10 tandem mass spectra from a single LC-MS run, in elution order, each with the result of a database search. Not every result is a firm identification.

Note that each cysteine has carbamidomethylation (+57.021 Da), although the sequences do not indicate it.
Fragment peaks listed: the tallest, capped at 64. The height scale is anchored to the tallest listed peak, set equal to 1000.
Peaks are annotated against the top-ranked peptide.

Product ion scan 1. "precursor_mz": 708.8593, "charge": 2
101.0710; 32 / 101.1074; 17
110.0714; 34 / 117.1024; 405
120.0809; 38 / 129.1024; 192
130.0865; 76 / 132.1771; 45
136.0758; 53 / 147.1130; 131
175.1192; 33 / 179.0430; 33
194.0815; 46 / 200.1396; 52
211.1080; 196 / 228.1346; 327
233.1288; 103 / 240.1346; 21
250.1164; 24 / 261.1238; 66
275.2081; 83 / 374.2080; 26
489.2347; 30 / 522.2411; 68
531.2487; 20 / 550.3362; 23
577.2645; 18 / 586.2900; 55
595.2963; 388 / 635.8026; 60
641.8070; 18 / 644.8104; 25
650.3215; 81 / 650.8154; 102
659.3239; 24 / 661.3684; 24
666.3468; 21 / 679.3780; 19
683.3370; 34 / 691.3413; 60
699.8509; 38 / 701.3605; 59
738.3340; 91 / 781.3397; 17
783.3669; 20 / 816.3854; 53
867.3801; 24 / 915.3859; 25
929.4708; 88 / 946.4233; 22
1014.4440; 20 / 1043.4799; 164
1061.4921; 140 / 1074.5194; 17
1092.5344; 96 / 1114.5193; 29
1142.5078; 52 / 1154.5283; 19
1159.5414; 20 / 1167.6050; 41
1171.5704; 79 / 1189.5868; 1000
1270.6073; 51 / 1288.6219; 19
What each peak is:
ion	m/z
imm Q	101.0710
imm K	101.1074
imm F	120.0809
y1-H2O	129.1024
y1-NH3	130.0865
imm Y	136.0758
y1	147.1130
a2	200.1396
b2-NH3	211.1080
b2	228.1346
int. PY-CO	233.1288
int. PY	261.1238
y2	275.2081
int. PYL	374.2080
y4	550.3362
y9-H2O²⁺	586.2900
y9²⁺	595.2963
b10²⁺	635.8026
y10-H2O²⁺	650.3215
y10-NH3²⁺	650.8154
y10²⁺	659.3239
y5-H2O	661.3684
y5	679.3780
prec-H2O²⁺	699.8509
b6	738.3340
y6	816.3854
b7	867.3801
y7	929.4708
b8	1014.4440
y8-H2O	1074.5194
y8	1092.5344
a9	1114.5193
b9	1142.5078
y9-H2O	1171.5704
y9	1189.5868
b10	1270.6073
What it could be:
* VQPYLDEFQKK + a sodium ion in place of a proton (+21.982 Da) (site open) - 90%

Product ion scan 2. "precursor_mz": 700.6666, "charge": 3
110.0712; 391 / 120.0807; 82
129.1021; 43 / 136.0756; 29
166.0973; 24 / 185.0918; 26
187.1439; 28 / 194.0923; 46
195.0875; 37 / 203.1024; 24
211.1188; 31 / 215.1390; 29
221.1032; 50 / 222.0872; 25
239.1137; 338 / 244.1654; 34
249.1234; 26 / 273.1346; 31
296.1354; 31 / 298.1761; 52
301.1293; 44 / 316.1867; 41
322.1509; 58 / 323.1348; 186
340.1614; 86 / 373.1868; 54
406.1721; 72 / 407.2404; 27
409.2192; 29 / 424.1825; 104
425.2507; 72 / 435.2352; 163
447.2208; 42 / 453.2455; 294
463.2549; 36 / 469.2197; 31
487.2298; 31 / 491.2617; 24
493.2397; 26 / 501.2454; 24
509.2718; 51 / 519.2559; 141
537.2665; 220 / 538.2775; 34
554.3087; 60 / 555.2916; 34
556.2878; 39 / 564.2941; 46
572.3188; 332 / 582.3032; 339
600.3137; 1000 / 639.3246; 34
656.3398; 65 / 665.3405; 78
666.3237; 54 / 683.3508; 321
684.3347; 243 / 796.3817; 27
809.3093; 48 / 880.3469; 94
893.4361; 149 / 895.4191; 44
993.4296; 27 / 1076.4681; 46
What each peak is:
ion	m/z
imm H	110.0712
y1-H2O	129.1021
imm Y	136.0756
a2	273.1346
b2	301.1293
y7²⁺	447.2208
y6	796.3817
b6	809.3093
b7	880.3469
y7	893.4361
b8	993.4296
b9-H2O	1076.4681
What it could be:
* HYYESEALTIPSKDW(+31.99)TK - 30%
* none of these - 70%

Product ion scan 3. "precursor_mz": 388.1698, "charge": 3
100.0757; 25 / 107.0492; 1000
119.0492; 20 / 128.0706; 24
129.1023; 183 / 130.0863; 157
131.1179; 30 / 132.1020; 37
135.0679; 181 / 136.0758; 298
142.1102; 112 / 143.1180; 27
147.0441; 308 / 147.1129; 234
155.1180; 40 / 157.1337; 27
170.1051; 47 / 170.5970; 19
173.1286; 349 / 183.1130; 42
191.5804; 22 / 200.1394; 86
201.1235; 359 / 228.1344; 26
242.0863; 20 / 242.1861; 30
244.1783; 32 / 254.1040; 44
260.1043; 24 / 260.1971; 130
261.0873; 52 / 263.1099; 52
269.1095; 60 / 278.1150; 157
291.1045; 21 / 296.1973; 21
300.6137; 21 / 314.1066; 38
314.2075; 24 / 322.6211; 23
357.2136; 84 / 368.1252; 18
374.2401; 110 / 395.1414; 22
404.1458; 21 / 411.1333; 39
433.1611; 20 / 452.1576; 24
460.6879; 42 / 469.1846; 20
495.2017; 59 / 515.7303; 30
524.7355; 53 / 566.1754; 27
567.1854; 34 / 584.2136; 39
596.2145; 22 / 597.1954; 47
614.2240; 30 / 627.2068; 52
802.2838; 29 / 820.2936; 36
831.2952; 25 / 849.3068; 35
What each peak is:
ion	m/z
y1-H2O	129.1023
y1-NH3	130.0863
imm Y	136.0758
y1	147.1129
a2	173.1286
b2-H2O	183.1130
b2	201.1235
y2-H2O	242.1861
y2	260.1971
b3-H2O	296.1973
b3	314.2075
y3-NH3	357.2136
y3	374.2401
What it could be:
* LSISGDYNLK with an iron(III) ion in place of three protons (+52.911 Da) (unlocalised) - 90%

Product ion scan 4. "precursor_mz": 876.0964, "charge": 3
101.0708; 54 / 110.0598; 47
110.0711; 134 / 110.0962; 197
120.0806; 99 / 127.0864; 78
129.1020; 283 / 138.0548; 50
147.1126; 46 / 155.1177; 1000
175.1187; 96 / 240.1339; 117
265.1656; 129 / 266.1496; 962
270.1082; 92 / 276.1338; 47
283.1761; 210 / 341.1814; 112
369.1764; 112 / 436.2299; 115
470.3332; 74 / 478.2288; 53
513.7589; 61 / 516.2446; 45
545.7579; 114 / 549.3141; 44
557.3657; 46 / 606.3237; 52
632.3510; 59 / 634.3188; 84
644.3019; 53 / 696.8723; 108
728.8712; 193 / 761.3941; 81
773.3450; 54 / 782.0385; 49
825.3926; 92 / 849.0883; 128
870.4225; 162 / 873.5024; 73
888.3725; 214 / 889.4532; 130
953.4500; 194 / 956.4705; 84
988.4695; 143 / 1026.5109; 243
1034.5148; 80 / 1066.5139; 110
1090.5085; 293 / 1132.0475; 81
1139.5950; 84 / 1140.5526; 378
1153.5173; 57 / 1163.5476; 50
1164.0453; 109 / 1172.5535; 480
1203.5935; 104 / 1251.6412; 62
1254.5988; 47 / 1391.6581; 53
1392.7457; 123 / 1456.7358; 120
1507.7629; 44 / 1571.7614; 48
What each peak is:
ion	m/z
imm Q	101.0708
imm H	110.0711
imm F	120.0806
a1	127.0864
y1	175.1187
b2-H2O	265.1656
b2-NH3	266.1496
int. PDG	270.1082
int. FQ	276.1338
b2	283.1761
int. KPD	341.1814
int. PDGV	369.1764
y4	436.2299
b4-NH3	478.2288
y9-CH4SO²⁺	513.7589
int. PDGVF	516.2446
y9²⁺	545.7579
y5	549.3141
y6-CH4SO	632.3510
b6-NH3	634.3188
int. PDGVFQ	644.3019
y13-CH4SO²⁺	696.8723
y13²⁺	728.8712
y7-CH4SO	761.3941
y21³⁺	782.0385
y7	825.3926
prec-NH3³⁺	870.4225
y8-CH4SO	889.4532
y8	953.4500
y17-CH4SO²⁺	956.4705
y17²⁺	988.4695
y9-CH4SO	1026.5109
y19-CH4SO²⁺	1034.5148
y19²⁺	1066.5139
y9	1090.5085
y10-CH4SO	1139.5950
y21-CH4SO²⁺	1140.5526
b10-NH3	1153.5173
y21-H2O²⁺	1163.5476
y21-NH3²⁺	1164.0453
y21²⁺	1172.5535
y10	1203.5935
y13-CH4SO	1392.7457
y13	1456.7358
y14-CH4SO	1507.7629
y14	1571.7614
What it could be:
* (+26.02)-QKPDGVFQEDGPVIHQEM(+15.99)IGGFR - 65%
* none of these - 35%

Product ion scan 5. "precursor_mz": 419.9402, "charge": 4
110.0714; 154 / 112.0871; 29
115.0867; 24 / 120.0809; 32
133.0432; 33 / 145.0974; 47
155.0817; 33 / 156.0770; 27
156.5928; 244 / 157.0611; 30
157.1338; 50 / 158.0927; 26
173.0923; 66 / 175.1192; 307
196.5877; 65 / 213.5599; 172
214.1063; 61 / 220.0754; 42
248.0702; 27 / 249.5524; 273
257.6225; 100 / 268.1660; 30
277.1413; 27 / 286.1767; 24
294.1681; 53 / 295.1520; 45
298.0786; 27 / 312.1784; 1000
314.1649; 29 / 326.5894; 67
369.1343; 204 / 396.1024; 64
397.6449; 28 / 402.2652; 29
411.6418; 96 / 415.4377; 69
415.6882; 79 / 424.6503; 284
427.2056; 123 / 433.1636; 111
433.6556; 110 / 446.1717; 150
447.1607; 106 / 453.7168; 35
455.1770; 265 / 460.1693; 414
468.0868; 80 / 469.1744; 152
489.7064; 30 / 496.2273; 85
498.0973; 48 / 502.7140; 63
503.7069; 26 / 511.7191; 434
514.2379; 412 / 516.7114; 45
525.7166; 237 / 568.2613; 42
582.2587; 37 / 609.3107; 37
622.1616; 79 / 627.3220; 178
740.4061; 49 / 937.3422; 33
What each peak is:
ion	m/z
imm H	110.0714
imm R-NH3	112.0871
a1	133.0432
int. TA-CO	145.0974
int. PG	155.0817
y2²⁺	156.5928
y1-NH3	158.0927
int. TA	173.0923
y1	175.1192
y3²⁺	214.1063
a2	220.0754
b2	248.0702
y4²⁺	257.6225
int. PGL	268.1660
int. LTA	286.1767
y2-H2O	294.1681
y2-NH3	295.1520
y2	312.1784
y5²⁺	314.1649
prec-H2O⁴⁺	415.4377
prec-NH3⁴⁺	415.6882
y3	427.2056
y4-H2O	496.2273
b4	498.0973
y4	514.2379
y5-H2O	609.3107
y5	627.3220
y6	740.4061
b9	937.3422
What it could be:
* CSPDPGLTALLSDHR plus a calcium ion in place of two protons (+37.947 Da), site not determined - 90%

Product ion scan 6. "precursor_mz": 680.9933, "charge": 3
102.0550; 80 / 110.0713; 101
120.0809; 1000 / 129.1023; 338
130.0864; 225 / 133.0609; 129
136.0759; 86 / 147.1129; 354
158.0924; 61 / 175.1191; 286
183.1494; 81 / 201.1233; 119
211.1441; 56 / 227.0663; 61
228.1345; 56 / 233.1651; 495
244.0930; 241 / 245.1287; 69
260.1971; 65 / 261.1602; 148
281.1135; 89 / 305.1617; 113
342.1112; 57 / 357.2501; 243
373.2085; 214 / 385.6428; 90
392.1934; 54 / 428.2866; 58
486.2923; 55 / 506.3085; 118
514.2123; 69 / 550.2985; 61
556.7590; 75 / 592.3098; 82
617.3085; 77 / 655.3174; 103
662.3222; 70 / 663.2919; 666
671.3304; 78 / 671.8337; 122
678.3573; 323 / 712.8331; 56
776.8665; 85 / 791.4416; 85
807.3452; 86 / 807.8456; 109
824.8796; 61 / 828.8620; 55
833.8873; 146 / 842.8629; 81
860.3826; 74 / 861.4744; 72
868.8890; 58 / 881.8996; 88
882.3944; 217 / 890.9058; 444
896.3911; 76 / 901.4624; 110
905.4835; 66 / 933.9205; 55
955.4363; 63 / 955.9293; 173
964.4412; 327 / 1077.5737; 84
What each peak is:
ion	m/z
imm E	102.0550
imm F	120.0809
y1-H2O	129.1023
y1-NH3	130.0864
y1	147.1129
int. PL-CO	183.1494
int. LS	201.1233
int. PL	211.1441
a2	233.1651
int. EN	244.0930
y2	260.1971
b2	261.1602
y3	357.2501
y7-NH3²⁺	392.1934
y4	428.2866
b6	617.3085
y13²⁺	712.8331
y15²⁺	776.8665
y16-H2O²⁺	824.8796
y16²⁺	833.8873
y17-H2O²⁺	881.8996
y17-NH3²⁺	882.3944
y17²⁺	890.9058
y8	901.4624
y18-H2O²⁺	955.4363
y18-NH3²⁺	955.9293
y18²⁺	964.4412
What it could be:
* IFNNGADLSGITEENAPLK plus a potassium ion in place of a proton (+37.956 Da), site not determined - 90%

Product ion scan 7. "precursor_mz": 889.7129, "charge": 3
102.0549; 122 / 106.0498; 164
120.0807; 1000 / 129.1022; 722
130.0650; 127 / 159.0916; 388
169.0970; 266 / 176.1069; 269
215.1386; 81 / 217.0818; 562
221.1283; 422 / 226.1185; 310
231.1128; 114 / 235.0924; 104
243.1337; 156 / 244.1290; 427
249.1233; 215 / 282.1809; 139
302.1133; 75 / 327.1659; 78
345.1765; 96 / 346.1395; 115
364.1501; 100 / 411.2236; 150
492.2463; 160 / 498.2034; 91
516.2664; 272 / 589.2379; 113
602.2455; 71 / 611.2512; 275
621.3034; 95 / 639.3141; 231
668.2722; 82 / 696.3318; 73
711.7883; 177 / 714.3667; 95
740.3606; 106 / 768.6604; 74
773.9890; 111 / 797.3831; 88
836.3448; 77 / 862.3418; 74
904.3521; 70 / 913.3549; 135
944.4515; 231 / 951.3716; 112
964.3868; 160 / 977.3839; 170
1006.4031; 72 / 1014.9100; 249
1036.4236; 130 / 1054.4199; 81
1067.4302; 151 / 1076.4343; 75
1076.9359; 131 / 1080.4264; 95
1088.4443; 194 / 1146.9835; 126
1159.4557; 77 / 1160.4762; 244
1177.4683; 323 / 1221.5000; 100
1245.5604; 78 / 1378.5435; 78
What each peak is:
ion	m/z
imm E	102.0549
y1	106.0498
imm F	120.0807
imm W	159.0916
int. PA	169.0970
int. IE-CO	215.1386
y2-H2O	217.0818
a2	221.1283
int. QP	226.1185
b2-H2O	231.1128
y2	235.0924
int. IE	243.1337
int. DK	244.1290
b2	249.1233
int. PAI	282.1809
int. WD	302.1133
int. QPT	327.1659
int. TDK	345.1765
b3-H2O	346.1395
b3	364.1501
int. PAIE	411.2236
b4	492.2463
y5	516.2664
b5-H2O	621.3034
b5	639.3141
y7	714.3667
b6	740.3606
y20³⁺	768.6604
b7	797.3831
b15-H2O²⁺	904.3521
b15²⁺	913.3549
b8	944.4515
b16²⁺	977.3839
b18-H2O²⁺	1067.4302
b18²⁺	1076.4343
b18²⁺+i	1076.9359
b20²⁺	1160.4762
y11	1221.5000
b10	1245.5604
What it could be:
* FTDKFTGFWDSNPEDQPTPAIES plus a calcium ion in place of two protons (+37.947 Da), site not determined - 90%

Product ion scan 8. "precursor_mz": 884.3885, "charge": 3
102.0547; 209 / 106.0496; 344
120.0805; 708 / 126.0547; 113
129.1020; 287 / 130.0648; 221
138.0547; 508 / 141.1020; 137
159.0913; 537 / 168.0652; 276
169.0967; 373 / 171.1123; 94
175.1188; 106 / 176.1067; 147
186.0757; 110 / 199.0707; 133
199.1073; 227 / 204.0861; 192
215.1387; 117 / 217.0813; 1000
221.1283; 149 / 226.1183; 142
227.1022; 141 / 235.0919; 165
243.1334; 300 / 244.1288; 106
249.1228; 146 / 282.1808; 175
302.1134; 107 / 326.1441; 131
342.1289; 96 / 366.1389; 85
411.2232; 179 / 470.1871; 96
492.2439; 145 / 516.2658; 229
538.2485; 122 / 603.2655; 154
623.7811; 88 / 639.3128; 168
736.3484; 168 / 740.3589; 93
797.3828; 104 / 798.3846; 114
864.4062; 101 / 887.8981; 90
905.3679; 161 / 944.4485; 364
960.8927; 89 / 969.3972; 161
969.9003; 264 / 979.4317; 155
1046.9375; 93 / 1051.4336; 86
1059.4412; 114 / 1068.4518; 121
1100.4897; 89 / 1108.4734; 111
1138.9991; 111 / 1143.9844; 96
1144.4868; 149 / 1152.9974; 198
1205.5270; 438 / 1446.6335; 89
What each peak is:
ion	m/z
imm E	102.0547
y1	106.0496
imm F	120.0805
int. PA-CO	141.1020
imm W	159.0913
int. PA	169.0967
int. PT-CO	171.1123
int. PT	199.1073
int. IE-CO	215.1387
y2-H2O	217.0813
a2	221.1283
int. QP	226.1183
int. PE	227.1022
y2	235.0919
int. IE	243.1334
int. DK	244.1288
b2	249.1228
int. PAI	282.1808
int. WD	302.1134
int. PAIE	411.2232
b4	492.2439
y5	516.2658
b5	639.3128
b6	740.3589
b7	797.3828
b15²⁺	905.3679
b8	944.4485
b16-NH3²⁺	960.8927
b16²⁺	969.3972
b16²⁺+i	969.9003
y9	979.4317
b18-H2O²⁺	1059.4412
b18²⁺	1068.4518
y10	1108.4734
b20-NH3²⁺	1143.9844
b20-NH3²⁺+i	1144.4868
y11	1205.5270
b12	1446.6335
What it could be:
* FTDKFTGFWDSNPEDQPTPAIES and a sodium ion in place of a proton (+21.982 Da), position not fixed by the fragments - 90%

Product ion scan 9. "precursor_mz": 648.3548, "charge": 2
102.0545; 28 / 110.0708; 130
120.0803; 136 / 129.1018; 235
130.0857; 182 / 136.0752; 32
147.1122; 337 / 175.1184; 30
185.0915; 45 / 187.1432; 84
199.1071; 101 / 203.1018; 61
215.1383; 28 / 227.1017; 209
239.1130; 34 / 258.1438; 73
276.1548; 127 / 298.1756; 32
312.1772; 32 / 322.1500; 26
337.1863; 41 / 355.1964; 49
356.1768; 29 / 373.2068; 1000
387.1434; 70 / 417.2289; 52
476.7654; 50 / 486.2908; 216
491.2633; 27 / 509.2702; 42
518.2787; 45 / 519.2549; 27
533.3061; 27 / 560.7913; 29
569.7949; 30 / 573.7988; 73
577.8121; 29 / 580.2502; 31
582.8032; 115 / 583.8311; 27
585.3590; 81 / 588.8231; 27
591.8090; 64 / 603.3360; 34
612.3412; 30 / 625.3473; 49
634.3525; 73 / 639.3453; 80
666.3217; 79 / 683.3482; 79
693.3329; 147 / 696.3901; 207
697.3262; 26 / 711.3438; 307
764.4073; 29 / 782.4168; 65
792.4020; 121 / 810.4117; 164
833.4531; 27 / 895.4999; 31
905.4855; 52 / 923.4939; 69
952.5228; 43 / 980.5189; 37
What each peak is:
ion	m/z
imm E	102.0545
imm H	110.0708
imm F	120.0803
y1-H2O	129.1018
y1-NH3	130.0857
y1	147.1122
int. TT-H2O	185.0915
int. TI-CO	187.1432
int. PE-CO	199.1071
int. TT	203.1018
int. TI	215.1383
int. PE	227.1017
b2	239.1130
y2-H2O	258.1438
y2	276.1548
b3-H2O	322.1500
y3-H2O	355.1964
b6²⁺	356.1768
y3	373.2068
y4	486.2908
y5	585.3590
prec-H2O²⁺	639.3453
a6	683.3482
b6-H2O	693.3329
y6	696.3901
b6	711.3438
a7	782.4168
b7-H2O	792.4020
b7	810.4117
a8	895.4999
b8-H2O	905.4855
b8	923.4939
What it could be:
* HTTIFE(-18.01)VLPEK - 60%
* HTT(-18.01)IFEVLPEK - 25%
* none of these - 15%

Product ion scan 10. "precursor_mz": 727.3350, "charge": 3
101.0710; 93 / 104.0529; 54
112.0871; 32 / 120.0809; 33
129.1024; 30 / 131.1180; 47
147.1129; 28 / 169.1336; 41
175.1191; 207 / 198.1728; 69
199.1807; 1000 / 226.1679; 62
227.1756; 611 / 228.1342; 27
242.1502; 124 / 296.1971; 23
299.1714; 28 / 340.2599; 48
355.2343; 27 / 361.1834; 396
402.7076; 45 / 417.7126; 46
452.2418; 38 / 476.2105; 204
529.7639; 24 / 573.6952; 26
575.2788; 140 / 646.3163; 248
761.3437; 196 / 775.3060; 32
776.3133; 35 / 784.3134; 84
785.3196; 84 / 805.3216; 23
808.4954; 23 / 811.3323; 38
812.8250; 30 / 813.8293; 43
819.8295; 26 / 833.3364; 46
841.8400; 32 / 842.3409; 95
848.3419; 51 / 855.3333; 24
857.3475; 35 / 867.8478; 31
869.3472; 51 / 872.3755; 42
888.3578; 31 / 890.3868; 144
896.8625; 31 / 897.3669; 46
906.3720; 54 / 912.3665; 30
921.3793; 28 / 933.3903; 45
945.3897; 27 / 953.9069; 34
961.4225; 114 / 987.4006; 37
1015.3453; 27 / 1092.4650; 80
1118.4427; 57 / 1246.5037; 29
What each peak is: -
What it could be: unidentified

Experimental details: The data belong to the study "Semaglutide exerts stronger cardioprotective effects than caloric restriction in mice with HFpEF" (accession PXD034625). The sample under study is from Mus musculus. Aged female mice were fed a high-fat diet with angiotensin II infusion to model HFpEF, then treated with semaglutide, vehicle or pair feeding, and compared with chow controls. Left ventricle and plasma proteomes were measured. Sample details: material: blood plasma. Cleavage enzyme: trypsin. MS/MS fragmentation: HCD.